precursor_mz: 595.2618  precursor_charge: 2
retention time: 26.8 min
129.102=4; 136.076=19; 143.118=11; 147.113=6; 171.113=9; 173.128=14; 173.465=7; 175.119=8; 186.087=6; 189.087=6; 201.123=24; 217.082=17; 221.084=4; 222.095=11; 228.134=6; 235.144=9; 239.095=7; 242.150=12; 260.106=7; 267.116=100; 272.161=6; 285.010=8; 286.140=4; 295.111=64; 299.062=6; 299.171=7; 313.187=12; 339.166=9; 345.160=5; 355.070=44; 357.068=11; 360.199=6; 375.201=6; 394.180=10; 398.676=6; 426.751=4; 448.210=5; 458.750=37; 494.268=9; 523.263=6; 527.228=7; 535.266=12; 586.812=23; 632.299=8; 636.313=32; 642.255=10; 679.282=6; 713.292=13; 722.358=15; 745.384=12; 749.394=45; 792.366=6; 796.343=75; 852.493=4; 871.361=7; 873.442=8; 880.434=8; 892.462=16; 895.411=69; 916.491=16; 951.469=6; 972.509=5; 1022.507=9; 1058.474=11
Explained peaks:
  175.119 y1
  535.266 y4
  636.313 y5
  796.343 y6
  398.676 y6^2
  895.411 y7
  448.210 y7^2
  1058.474 y8
  295.111 b2
  394.180 b3
  267.116 a2
  189.087 internal TS
  260.106 internal VC[Carbamidomethyl]
  136.076 Y immonium
Top candidate: MYVC[Carbamidomethyl]TSC[Carbamidomethyl]LR
Assignment confidence: confident, 99%
Close rivals: n/a
Molecular formula: C48H80N14O15S3
Explained intensity: 43%
Backbone bonds with an ion: 6 of 8
Measured neutral mass: 1188.509 Da
Residues the ladder does not order: S6-L8
Likely interfering peptide: QGIGLQAYGQR [z=2] - b2 186.087, b3 299.171, y3 360.199, y4 523.263, y6 722.358, y8 892.462

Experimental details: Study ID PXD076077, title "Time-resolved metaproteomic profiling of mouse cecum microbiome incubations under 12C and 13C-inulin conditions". Peptides were generated by digestion with trypsin. Recorded with HCD fragmentation (instrument: Orbitrap Fusion).